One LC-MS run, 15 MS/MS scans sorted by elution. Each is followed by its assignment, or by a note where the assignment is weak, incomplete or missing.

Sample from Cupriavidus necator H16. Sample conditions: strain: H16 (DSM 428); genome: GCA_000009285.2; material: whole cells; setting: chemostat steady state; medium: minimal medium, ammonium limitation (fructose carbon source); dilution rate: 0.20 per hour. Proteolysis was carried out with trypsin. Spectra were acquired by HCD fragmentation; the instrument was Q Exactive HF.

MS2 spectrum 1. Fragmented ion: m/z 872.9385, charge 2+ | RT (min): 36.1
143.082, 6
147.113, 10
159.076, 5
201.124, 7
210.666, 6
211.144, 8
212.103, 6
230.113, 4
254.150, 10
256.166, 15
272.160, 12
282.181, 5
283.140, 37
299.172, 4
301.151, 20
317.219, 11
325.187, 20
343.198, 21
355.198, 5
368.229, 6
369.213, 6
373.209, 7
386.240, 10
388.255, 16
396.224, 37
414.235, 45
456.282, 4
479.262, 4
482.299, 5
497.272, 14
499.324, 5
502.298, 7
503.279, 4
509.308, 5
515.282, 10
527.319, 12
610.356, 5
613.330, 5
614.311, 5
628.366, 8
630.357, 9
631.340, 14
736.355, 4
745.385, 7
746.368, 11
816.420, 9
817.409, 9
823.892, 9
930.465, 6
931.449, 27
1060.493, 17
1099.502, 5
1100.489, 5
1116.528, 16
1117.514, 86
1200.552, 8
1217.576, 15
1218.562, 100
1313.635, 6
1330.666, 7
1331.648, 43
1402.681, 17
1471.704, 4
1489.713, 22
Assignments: y1 at 147.11; y3 at 317.22; y4 at 388.26; y5 at 503.28; y6 at 631.34; y7 at 746.37; y8 at 817.41; y9 at 931.45; y10 at 1060.49; y11 at 1117.51; y12 at 1218.56; y13 at 1331.65; y14 at 1402.68; y15 at 1489.71; b2 at 143.08; b3 at 256.17; b4 at 343.20; b5 at 414.24; b6 at 527.32; b7 at 628.37; y6-NH3 at 614.31; y11-H2O at 1099.50; y11-NH3 at 1100.49; y12-H2O at 1200.55; y13-H2O at 1313.64; y15-H2O at 1471.70; y15-H2O(2+) at 736.36; b4-H2O at 325.19; b5-H2O at 396.22; b6-H2O at 509.31; b7-H2O at 610.36; a5 at 386.24; a6 at 499.32; internal SA at 159.08; internal IS at 201.12; internal AIS-H2O at 254.15; internal AIS at 272.16; internal SALT at 373.21
Proposed sequence: AAISALTGENADQN[Deamidated]AGIK 70%; else AAISALTGEN[Deamidated]ADQNAGIK 20%

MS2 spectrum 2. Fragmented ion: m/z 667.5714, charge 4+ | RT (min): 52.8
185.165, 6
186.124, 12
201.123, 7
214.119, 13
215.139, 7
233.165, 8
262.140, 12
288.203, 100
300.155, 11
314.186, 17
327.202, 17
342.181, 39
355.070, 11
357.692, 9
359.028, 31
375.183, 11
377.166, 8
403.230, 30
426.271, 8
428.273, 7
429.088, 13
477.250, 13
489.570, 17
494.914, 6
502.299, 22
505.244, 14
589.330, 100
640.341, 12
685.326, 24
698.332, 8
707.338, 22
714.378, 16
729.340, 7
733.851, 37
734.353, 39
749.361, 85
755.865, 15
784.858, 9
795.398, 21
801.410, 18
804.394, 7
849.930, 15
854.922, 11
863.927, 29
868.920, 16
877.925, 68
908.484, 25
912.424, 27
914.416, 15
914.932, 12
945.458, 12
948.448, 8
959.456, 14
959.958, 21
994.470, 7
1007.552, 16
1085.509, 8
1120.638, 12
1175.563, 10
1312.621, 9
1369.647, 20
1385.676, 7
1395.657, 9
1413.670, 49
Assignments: y2 at 288.20; y3 at 403.23; y4 at 502.30; y5 at 589.33; y6 at 749.36; y6(2+) at 375.18; y7 at 912.42; b8 at 1175.56; b9 at 1312.62; b10 at 1413.67; b10(2+) at 707.34; b11(2+) at 755.87; b12(2+) at 804.39; b13(2+) at 877.93; b14(2+) at 959.46; b5-H2O at 714.38; b5-H2O(2+) at 357.69; b10-H2O at 1395.66; b10-H2O(2+) at 698.33; b13-H2O(2+) at 868.92; a10 at 1385.68; internal PPF at 342.18; internal PPFY at 505.24; b14(2+) M+1 at 959.96
Proposed sequence: WFRLEWQEHTPPFYC[Carbamidomethyl]SVDLR at M+1 99%

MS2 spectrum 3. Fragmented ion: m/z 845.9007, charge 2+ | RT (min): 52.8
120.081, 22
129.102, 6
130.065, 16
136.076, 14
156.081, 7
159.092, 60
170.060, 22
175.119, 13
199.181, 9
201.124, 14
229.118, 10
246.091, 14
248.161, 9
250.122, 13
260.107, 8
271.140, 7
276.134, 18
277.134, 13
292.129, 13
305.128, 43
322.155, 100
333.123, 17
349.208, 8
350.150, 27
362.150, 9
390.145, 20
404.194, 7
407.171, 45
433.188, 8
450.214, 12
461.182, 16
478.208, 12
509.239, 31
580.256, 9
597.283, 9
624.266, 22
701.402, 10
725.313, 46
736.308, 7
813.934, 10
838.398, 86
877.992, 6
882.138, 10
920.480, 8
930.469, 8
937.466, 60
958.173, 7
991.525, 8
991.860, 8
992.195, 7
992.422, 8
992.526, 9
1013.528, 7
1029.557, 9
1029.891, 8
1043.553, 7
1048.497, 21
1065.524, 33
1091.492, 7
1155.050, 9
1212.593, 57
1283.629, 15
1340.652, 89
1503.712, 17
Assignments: y2 at 248.16; y3 at 349.21; y4 at 509.24; y5 at 624.27; y6 at 725.31; y7 at 838.40; y8 at 937.47; y9 at 1065.52; y10 at 1212.59; y11 at 1283.63; y12 at 1340.65; y13 at 1503.71; b2 at 350.15; b3 at 407.17; b4 at 478.21; y1-H2O at 129.10; y9-NH3 at 1048.50; b6-NH3 at 736.31; a2 at 322.16; a4 at 450.21; internal FQ at 276.13; internal YGA at 292.13; internal GAFQ at 404.19; immonium F at 120.08; immonium Y at 136.08; immonium W at 159.09
Proposed sequence: WYGAFQVLTDC[Carbamidomethyl]TTK at M+1 99%

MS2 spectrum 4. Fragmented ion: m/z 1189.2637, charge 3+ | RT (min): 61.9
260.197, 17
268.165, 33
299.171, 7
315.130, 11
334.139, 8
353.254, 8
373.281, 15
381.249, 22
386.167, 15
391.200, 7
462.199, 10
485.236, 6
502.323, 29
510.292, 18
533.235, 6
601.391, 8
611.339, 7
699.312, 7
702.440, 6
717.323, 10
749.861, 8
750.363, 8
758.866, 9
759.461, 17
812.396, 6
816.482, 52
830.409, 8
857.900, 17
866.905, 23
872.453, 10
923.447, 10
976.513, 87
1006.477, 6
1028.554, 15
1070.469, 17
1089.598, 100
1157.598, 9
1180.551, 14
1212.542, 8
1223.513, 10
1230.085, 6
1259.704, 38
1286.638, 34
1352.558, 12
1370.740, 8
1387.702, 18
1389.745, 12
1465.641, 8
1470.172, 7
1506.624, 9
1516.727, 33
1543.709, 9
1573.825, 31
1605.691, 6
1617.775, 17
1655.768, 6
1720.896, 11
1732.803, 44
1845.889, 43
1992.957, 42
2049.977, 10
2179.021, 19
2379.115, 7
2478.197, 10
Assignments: y2 at 260.20; y3 at 373.28; y4 at 502.32; y5 at 601.39; y6 at 702.44; y7 at 759.46; y8 at 816.48; y9 at 976.51; y10 at 1089.60; y12 at 1259.70; y15 at 1573.83; y16 at 1720.90; b3 at 268.17; b4 at 381.25; b5 at 510.29; b6 at 611.34; b8 at 872.45; b9 at 1028.55; b10 at 1157.60; b11 at 1286.64; b13 at 1516.73; b13(2+) at 758.87; b14 at 1617.78; b15 at 1732.80; b15(2+) at 866.91; b16 at 1845.89; b16(2+) at 923.45; b17 at 1992.96; b18 at 2049.98; b19 at 2179.02; y13-NH3 at 1370.74; b13-H2O(2+) at 749.86; b15-H2O(2+) at 857.90; b21-H2O(2+) at 1180.55; b22-H2O(2+) at 1230.09; a4 at 353.25; internal QAV at 299.17; internal GEQ at 315.13; internal FGE at 334.14; internal GEQA at 386.17; internal FGEQ at 462.20; b13-H2O(2+) M+1 at 750.36
Proposed sequence: [Delta:H(2)C(2)]-AGIIETNFREETETDLFGEQAVLC[Carbamidomethyl]GGTVELIK 80%

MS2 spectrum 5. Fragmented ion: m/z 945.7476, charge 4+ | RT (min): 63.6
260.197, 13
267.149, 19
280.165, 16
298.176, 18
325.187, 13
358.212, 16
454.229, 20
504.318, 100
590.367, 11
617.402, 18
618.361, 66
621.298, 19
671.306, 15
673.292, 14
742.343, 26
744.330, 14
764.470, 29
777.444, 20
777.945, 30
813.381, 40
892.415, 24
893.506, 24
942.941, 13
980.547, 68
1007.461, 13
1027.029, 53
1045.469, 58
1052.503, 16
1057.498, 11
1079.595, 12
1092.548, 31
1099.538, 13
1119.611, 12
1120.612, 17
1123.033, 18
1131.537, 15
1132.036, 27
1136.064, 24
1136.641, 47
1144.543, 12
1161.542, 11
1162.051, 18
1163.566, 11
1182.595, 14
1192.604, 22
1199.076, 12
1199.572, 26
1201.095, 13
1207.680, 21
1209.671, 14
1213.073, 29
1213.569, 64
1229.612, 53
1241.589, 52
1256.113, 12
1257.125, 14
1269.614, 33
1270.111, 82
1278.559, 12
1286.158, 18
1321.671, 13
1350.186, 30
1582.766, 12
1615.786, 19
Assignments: y2 at 260.20; y4 at 504.32; y5 at 617.40; y6 at 764.47; y7 at 893.51; y8 at 980.55; y10 at 1136.64; y11 at 1207.68; b5 at 618.36; b6(2+) at 358.21; b24(2+) at 1201.10; b25(2+) at 1229.61; b26(2+) at 1286.16; b27(2+) at 1321.67; b28(2+) at 1350.19; y10-NH3 at 1119.61; b24-NH3(2+) at 1192.60; a5 at 590.37; y10-NH3 M+1 at 1120.61
Proposed sequence: KINYVPFQGGGEASASIMGGHVTVGIAGVSEFLPFIK at M+2 90%

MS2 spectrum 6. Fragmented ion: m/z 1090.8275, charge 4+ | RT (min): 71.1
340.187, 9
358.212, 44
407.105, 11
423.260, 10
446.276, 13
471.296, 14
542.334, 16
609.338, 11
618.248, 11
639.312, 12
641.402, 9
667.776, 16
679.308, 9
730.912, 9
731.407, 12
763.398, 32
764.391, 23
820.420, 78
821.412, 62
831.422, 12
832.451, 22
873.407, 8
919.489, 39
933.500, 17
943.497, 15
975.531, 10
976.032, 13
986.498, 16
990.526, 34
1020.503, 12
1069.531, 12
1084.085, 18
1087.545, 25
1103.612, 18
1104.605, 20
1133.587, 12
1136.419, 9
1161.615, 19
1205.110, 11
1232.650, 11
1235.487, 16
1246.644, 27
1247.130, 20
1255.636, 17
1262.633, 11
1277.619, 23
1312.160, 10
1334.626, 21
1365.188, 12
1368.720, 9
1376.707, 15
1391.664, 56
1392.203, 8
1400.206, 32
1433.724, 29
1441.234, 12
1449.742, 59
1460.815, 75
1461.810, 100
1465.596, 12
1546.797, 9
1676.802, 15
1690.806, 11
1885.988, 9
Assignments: y3 at 423.26; y6 at 763.40; y7 at 820.42; y8 at 919.49; y9 at 990.53; y10 at 1103.61; y13 at 1460.82; y13(2+) at 730.91; b18(2+) at 975.53; b22(2+) at 1205.11; b23(2+) at 1255.64; b26(2+) at 1400.21; b27(2+) at 1449.74; b23-NH3(2+) at 1247.13; b27-NH3(2+) at 1441.23; internal PFL at 358.21; internal PFLL at 471.30; internal PFLLA at 542.33; internal PFLLAV at 641.40; y13(2+) M+1 at 731.41; b18(2+) M+1 at 976.03; y13 M+1 at 1461.81
Proposed sequence: FKPPFPASFGLYGKPTTINN[Deamidated]TETFAAVPFLLAVGPENYLK at M+2 45%; else FKPPFPASFGLYGKPTTIN[Deamidated]NTETFAAVPFLLAVGPENYLK at M+2 45%

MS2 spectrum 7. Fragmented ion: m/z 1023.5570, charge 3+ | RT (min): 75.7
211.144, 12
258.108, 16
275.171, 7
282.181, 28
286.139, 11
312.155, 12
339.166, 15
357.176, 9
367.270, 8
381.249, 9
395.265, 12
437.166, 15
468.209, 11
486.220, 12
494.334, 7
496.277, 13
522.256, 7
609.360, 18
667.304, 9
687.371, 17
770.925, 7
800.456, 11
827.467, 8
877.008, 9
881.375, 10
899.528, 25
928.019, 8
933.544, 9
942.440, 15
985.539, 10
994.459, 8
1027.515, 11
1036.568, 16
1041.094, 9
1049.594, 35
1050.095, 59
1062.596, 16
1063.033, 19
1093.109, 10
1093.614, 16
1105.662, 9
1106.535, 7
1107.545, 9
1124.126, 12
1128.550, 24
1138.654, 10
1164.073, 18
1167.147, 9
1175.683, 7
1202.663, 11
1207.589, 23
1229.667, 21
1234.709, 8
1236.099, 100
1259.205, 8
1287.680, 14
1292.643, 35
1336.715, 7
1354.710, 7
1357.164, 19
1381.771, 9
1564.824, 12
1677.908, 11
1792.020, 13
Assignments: y9 at 1036.57; y14 at 1564.82; y15 at 1677.91; y19(2+) at 1049.59; y20(2+) at 1093.11; b4 at 437.17; y19(2+) M+1 at 1050.10; y20(2+) M+1 at 1093.61
Proposed sequence: YTGDILAFSPPLIISEAQIGELFDTVKK at M+3 60%

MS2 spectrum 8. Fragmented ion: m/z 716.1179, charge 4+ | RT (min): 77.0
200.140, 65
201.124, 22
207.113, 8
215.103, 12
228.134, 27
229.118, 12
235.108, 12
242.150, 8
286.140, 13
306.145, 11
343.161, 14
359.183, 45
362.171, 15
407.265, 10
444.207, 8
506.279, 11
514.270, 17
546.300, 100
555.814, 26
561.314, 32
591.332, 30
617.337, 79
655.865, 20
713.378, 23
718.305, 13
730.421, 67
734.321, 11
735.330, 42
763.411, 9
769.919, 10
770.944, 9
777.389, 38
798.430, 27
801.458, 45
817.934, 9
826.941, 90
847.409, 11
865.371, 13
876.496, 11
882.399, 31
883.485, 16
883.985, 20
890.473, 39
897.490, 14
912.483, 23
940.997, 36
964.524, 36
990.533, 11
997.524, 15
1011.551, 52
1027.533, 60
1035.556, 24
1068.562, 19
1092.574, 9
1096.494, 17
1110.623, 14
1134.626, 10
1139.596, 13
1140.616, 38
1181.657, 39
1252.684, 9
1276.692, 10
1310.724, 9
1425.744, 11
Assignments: y4 at 561.31; y6 at 777.39; y7 at 890.47; y8 at 1027.53; y8(2+) at 514.27; y9 at 1140.62; y11 at 1310.72; y11(2+) at 655.87; y12 at 1425.74; y12(2+) at 713.38; y13(2+) at 769.92; y14(2+) at 798.43; y15(2+) at 826.94; y16(2+) at 883.49; y17(2+) at 941.00; y18(2+) at 990.53; b2 at 228.13; b4 at 444.21; b7 at 735.33; b8 at 882.40; b10 at 1096.49; y2-H2O at 359.18; y15-H2O(2+) at 817.93; b7-NH3 at 718.31; b8-NH3 at 865.37; a2 at 200.14; internal DL-CO at 201.12; internal VD at 215.10; internal DL at 229.12; internal DLG at 286.14; internal DLGG at 343.16; internal FVD at 362.17; y16(2+) M+1 at 883.99
Proposed sequence: NITDYGAFVDLGGIDGLLHITDLAW[Oxidation]R 70%

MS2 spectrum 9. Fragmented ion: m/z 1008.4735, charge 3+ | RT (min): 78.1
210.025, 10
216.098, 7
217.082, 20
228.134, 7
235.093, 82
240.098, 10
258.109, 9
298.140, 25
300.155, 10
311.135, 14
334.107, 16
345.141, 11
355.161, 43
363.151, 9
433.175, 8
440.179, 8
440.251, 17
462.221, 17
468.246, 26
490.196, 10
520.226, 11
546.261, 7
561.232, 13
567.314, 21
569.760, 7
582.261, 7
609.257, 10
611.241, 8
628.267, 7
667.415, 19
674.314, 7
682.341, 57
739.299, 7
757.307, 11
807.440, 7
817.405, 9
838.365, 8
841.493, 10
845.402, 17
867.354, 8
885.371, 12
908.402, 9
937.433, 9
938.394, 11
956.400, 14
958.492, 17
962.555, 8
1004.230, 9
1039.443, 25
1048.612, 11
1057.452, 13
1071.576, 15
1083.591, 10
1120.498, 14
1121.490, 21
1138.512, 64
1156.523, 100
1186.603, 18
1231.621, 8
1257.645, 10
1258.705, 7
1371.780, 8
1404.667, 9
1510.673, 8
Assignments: y2 at 235.09; y4 at 363.15; y5 at 462.22; y6 at 609.26; y9 at 908.40; b2 at 258.11; b8 at 757.31; b9 at 885.37; b10 at 956.40; b11 at 1057.45; b12 at 1156.52; b16 at 1510.67; y2-H2O at 217.08; y4-H2O at 345.14; b2-H2O at 240.10; b3-H2O at 311.14; b4-H2O at 440.18; b7-H2O at 611.24; b8-H2O at 739.30; b9-H2O at 867.35; b10-H2O at 938.39; b11-H2O at 1039.44; b12-H2O at 1138.51; internal GAS at 216.10; internal VGA at 228.13; internal PAE at 298.14; internal EGL at 300.16; internal DAM[Oxidation] at 334.11; internal PAEG at 355.16; internal DAM[Oxidation]V at 433.18; internal PAEGL at 468.25; internal PAEGLV at 567.31
Proposed sequence: EQAEGGGQQATVPAEGLVDYLIDAM[Oxidation]VGASE at M+2 90%

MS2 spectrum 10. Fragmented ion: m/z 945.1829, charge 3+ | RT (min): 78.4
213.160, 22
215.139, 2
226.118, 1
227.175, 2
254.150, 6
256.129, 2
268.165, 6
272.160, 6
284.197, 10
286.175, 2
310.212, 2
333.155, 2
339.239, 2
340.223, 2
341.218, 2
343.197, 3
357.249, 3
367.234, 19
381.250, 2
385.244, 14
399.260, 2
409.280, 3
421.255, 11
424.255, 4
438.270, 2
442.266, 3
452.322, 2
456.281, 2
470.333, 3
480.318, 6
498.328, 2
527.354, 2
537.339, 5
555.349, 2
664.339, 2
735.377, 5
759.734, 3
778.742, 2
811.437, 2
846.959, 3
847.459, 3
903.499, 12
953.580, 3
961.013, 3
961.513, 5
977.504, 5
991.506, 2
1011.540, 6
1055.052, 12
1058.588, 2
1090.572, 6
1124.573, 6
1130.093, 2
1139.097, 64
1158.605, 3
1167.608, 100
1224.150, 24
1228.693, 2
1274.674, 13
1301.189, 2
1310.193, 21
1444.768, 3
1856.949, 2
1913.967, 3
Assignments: y3 at 421.26; y6 at 664.34; y7 at 735.38; y10 at 1124.57; y14(2+) at 811.44; y15(2+) at 846.96; y16(2+) at 903.50; y17(2+) at 961.01; y18(2+) at 1011.54; y19(2+) at 1055.05; y20(2+) at 1090.57; y21(2+) at 1139.10; y22(2+) at 1167.61; y23(2+) at 1224.15; y24(2+) at 1274.67; y25(2+) at 1310.19; b2 at 213.16; b3 at 284.20; b4 at 385.24; b5 at 498.33; b6 at 555.35; y21-H2O(2+) at 1130.09; y22-H2O(2+) at 1158.61; y25-H2O(2+) at 1301.19; b4-H2O at 367.23; b5-H2O at 480.32; b6-H2O at 537.34; a4 at 357.25; a5 at 470.33; a6 at 527.35; internal TL at 215.14; internal GPA at 226.12; internal VAT-H2O at 254.15; internal PAS at 256.13; internal LGP at 268.17; internal VAT at 272.16; internal ATL at 286.18; internal ATLG at 343.20; y15(2+) M+1 at 847.46; y17(2+) M+1 at 961.51
Proposed sequence: IVATLGPASTDIAVIRELFEAGADVFR at M+2 98%

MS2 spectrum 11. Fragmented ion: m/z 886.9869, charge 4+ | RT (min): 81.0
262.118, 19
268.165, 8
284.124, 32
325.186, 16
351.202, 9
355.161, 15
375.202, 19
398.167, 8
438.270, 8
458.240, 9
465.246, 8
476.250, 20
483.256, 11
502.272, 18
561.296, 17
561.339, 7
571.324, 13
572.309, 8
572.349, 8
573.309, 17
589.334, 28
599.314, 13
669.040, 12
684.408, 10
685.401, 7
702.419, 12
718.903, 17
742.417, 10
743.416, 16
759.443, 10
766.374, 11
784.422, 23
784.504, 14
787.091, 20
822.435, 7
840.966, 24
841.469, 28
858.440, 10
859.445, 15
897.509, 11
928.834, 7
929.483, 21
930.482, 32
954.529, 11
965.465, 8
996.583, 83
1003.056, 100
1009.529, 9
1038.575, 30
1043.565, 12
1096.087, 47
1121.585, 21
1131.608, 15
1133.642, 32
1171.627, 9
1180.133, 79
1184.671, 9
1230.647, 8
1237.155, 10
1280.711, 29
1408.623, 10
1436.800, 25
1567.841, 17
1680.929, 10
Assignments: y5 at 572.35; y7 at 784.50; y9 at 996.58; y10 at 1133.64; y11 at 1280.71; y13 at 1436.80; y13(2+) at 718.90; y14 at 1567.84; y14(2+) at 784.42; y15 at 1680.93; y15(2+) at 840.97; y16(2+) at 897.51; y17(2+) at 954.53; y18(2+) at 1003.06; y18(3+) at 669.04; y19(2+) at 1038.58; y20(2+) at 1096.09; y21(2+) at 1131.61; y22(2+) at 1180.13; y22(3+) at 787.09; y23(2+) at 1237.16; y26(3+) at 928.83; b4 at 476.25; b5 at 589.33; b6 at 702.42; b7 at 759.44; b11 at 1184.67; y22-NH3(2+) at 1171.63; b4-H2O at 458.24; b5-H2O at 571.32; b5-NH3 at 572.31; b6-H2O at 684.41; b7-NH3 at 742.42; a5 at 561.34; internal FN at 262.12; internal LGP at 268.17; internal PAD at 284.12; internal PNI at 325.19; internal PADA at 355.16; internal IFN at 375.20; internal NPAD at 398.17; internal PNIL at 438.27; b5-NH3 M+1 at 573.31; b7-NH3 M+1 at 743.42; y15(2+) M+1 at 841.47
Proposed sequence: TIFNILGPLTNPADAPNILMGVFHPDLVGIQVR at M+2 99%

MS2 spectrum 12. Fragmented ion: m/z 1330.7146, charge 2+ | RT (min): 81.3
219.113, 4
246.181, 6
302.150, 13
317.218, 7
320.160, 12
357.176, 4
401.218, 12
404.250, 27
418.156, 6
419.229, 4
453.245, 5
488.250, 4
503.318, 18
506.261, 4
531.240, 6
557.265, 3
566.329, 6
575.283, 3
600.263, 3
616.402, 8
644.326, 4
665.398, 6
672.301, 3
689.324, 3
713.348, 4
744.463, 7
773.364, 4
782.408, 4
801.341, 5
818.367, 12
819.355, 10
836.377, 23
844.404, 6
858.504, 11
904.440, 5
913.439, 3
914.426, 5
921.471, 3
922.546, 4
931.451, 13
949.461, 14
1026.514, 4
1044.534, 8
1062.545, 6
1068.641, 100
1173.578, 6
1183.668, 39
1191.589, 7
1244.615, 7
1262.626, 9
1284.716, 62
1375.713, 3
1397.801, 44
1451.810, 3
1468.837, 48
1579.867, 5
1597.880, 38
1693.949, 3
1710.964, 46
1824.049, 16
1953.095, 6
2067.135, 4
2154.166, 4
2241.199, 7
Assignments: y2 at 246.18; y3 at 317.22; y4 at 404.25; y5 at 503.32; y6 at 616.40; y7 at 744.46; y8 at 858.50; y10 at 1068.64; y11 at 1183.67; y12 at 1284.72; y13 at 1397.80; y14 at 1468.84; y15 at 1597.88; y16 at 1710.96; y17 at 1824.05; y18 at 1953.10; y19 at 2067.14; y20 at 2154.17; y21 at 2241.20; b2 at 219.11; b3 at 320.16; b4 at 419.23; b5 at 506.26; b8 at 836.38; b9 at 949.46; b10 at 1062.55; b11 at 1191.59; b12 at 1262.63; b13 at 1375.71; y14-NH3 at 1451.81; y15-H2O at 1579.87; y16-NH3 at 1693.95; b3-H2O at 302.15; b4-H2O at 401.22; b5-H2O at 488.25; b6-H2O at 575.28; b7-H2O at 689.32; b8-H2O at 818.37; b8-NH3 at 819.36; b9-H2O at 931.45; b10-H2O at 1044.53; b11-H2O at 1173.58; b12-H2O at 1244.62; a9 at 921.47; internal NEI at 357.18; internal SSNE at 418.16; internal PLNQ at 453.25; internal PLNQI at 566.33; internal PLNQIV at 665.40
Proposed sequence: AFTVSSNEILEALTDPLNQIVSAVK at M+1 99%

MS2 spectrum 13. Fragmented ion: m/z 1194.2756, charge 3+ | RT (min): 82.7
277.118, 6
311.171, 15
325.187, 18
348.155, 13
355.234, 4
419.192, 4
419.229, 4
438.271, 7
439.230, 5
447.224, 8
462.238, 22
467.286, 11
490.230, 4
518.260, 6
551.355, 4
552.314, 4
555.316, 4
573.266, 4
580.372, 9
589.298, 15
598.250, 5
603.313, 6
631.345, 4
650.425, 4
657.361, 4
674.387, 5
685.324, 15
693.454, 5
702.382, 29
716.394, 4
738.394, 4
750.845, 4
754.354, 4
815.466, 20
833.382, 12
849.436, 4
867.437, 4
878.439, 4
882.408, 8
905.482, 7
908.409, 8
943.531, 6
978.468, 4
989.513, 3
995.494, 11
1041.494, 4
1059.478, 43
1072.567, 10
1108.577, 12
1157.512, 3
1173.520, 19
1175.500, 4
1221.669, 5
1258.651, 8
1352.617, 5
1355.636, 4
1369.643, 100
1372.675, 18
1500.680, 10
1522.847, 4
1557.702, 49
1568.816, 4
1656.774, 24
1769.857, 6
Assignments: y4 at 462.24; y8 at 833.38; y10 at 1059.48; y11 at 1173.52; y13 at 1369.64; y13(2+) at 685.32; y14 at 1500.68; y14(2+) at 750.85; y15 at 1557.70; y16 at 1656.77; y17 at 1769.86; b2 at 277.12; b3 at 348.16; b4 at 447.22; b5 at 518.26; b6 at 589.30; b7 at 702.38; b8 at 815.47; b9 at 943.53; b10 at 1072.57; b11 at 1258.65; b14 at 1568.82; y5-NH3 at 573.27; y13-NH3 at 1352.62; a4 at 419.23; a7 at 674.39; internal NPV at 311.17; internal PVQ at 325.19; internal LIQ at 355.23; internal PVQL at 438.27; internal NPVQ at 439.23; internal PVQLI at 551.36; internal PEGGEQ at 598.25; internal PVQLIV at 650.43
Proposed sequence: FEAVAALIQEWNPVQLIVGMPVNPEGGEQPSMK at M+2 99%

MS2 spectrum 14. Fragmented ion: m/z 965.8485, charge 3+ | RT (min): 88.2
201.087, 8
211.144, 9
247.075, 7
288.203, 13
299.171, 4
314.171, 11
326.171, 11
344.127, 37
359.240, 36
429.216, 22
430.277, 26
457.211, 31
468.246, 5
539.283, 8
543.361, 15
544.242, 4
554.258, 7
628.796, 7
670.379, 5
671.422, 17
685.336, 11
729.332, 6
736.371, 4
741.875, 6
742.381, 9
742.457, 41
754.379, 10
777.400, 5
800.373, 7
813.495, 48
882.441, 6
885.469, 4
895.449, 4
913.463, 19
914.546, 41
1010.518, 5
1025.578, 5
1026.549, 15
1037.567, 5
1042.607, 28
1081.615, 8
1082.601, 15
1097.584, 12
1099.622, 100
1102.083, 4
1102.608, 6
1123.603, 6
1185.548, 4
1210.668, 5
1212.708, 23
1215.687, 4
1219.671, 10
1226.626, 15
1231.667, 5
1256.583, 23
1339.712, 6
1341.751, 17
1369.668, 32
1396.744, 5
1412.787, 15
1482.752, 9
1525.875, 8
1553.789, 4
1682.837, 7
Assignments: y2 at 288.20; y3 at 359.24; y4 at 430.28; y5 at 543.36; y6 at 671.42; y7 at 742.46; y8 at 813.50; y9 at 914.55; y10 at 1042.61; y11 at 1099.62; y12 at 1212.71; y13 at 1341.75; y14 at 1412.79; y15 at 1525.88; y25(2+) at 1219.67; b2 at 247.08; b3 at 344.13; b4 at 457.21; b7 at 754.38; b9 at 882.44; b12 at 1185.55; b13 at 1256.58; b14 at 1369.67; b15 at 1482.75; b16 at 1553.79; b17 at 1682.84; y10-NH3 at 1025.58; y11-H2O at 1081.62; y11-NH3 at 1082.60; y25-H2O(2+) at 1210.67; b7-H2O at 736.37; a4 at 429.22; internal AE at 201.09; internal PI at 211.14; internal LGQ at 299.17; internal LAE at 314.17; internal DPI at 326.17
Proposed sequence: MDPIPSLGASTDAILAELGQTAAQIAALR at M+1 99%

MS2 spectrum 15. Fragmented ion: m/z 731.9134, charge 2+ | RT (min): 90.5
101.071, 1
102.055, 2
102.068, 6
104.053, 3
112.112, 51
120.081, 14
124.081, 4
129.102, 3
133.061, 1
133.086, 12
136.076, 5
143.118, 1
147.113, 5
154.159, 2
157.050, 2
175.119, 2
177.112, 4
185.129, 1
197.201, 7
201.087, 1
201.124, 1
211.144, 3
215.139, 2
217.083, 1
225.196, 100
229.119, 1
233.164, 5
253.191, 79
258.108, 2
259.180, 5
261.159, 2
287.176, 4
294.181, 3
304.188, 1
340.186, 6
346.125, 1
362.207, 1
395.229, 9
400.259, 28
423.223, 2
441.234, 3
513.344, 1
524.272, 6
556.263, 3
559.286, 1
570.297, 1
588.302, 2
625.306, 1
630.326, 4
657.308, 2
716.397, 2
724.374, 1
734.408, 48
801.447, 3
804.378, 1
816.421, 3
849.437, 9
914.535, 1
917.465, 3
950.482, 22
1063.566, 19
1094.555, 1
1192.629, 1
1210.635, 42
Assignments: y1 at 147.11; y2 at 294.18; y3 at 395.23; y4 at 524.27; y6 at 734.41; y7 at 849.44; y8 at 950.48; y9 at 1063.57; y10 at 1210.64; b2 at 253.19; b3 at 400.26; b4 at 513.34; y1-H2O at 129.10; y6-H2O at 716.40; y10-H2O at 1192.63; a1 at 112.11; a2 at 225.20; internal PL at 211.14; internal IT at 215.14; internal TD at 217.08; internal LF-CO at 233.16; internal LF at 261.16; internal PLE at 340.19; internal FIT at 362.21; internal PLET at 441.23; internal PLETF at 588.30; immonium E at 102.06; immonium F at 120.08
Proposed sequence: [Delta:H(2)C(2)]-ILFITDPLETFK 80%